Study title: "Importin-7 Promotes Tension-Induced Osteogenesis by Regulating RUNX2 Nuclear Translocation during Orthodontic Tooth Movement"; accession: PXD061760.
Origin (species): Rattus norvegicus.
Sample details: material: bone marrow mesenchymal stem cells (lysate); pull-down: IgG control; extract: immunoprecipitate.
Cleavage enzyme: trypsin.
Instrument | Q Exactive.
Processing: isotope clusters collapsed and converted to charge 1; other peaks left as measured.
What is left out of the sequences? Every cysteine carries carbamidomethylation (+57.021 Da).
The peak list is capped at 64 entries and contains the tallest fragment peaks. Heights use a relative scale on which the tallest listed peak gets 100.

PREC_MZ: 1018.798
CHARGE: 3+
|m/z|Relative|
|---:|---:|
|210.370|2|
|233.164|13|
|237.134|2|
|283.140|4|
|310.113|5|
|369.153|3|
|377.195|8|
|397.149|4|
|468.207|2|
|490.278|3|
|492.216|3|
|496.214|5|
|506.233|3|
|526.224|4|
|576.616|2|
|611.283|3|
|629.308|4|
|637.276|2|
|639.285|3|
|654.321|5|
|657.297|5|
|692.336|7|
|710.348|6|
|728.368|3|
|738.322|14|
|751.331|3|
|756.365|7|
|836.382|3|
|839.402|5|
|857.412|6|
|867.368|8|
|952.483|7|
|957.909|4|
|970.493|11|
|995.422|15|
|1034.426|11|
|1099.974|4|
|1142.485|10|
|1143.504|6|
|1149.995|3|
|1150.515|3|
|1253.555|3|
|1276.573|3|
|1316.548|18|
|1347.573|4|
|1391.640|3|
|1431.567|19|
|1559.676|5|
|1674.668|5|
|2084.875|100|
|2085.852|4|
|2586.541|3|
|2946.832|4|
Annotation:
* 377.195 = y3 +AMR
* 506.233 = y4 +E
* 637.276 = y5 +M
* 738.322 = y6 +T
* 867.368 = y7 +E
* 995.422 = y8 +Q
* 1142.485 = y9 +F
* 2085.852 = y17
* 1099.974 = y18^2+ +I
* 1034.426 = y17-18^2+
* 639.285 = b6-17
* 839.402 = b8-17
* 952.483 = b9-17
* 233.164 = a2
* 283.140 = int PGQ
* 526.224 = int PGQQD
Proposed peptide: FLSNGHVTIPGQQDK[+27.9949]DM[+15.9949]FQETMEAMR [20%]; else FLSNGHVTIP[+15.9949]GQQDK[+27.9949]DMFQETMEAMR [5%]; else something unlisted [75%]